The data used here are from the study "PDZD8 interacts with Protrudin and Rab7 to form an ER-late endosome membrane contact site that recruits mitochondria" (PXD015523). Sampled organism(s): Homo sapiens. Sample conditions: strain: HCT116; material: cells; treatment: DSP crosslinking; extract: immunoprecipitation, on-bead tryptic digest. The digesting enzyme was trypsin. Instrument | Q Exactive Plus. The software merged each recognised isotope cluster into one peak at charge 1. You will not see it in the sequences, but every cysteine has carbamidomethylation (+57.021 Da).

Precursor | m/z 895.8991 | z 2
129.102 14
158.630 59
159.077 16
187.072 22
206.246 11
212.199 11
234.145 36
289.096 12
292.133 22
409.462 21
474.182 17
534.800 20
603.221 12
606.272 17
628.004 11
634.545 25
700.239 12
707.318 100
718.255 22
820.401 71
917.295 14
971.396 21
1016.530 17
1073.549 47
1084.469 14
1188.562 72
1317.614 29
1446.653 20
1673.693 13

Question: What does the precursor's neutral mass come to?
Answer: 1789.784 Da. Working: subtract the proton mass 1.00728 from the m/z, then multiply by 2.

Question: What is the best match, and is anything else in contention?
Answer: SAGEEEDGPVLTDEQKS
ID confidence: secure

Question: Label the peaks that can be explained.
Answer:
* 234.145 = y2
* 606.272 = y5
* 707.318 = y6
* 820.401 = y7
* 1016.530 = y9
* 1073.549 = y10
* 1188.562 = y11
* 1317.614 = y12
* 1446.653 = y13
* 159.077 = b2
* 474.182 = b5
* 603.221 = b6
* 718.255 = b7
* 971.396 = b10
* 1084.469 = b11
* 700.239 = b7-H2O
* 187.072 = int GE

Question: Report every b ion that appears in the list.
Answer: b2, b5, b6, b7, b10 and b11.

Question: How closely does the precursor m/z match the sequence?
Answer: Using the theoretical m/z of 895.9000, one obtains an error of -1.0 ppm.

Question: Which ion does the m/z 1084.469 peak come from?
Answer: Ion b11 is the peak at m/z 1084.469: the first 11 residues (SAGEEEDGPVL), charge 1+.

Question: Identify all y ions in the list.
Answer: y2, y5, y6, y7, y9, y10, y11, y12 and y13.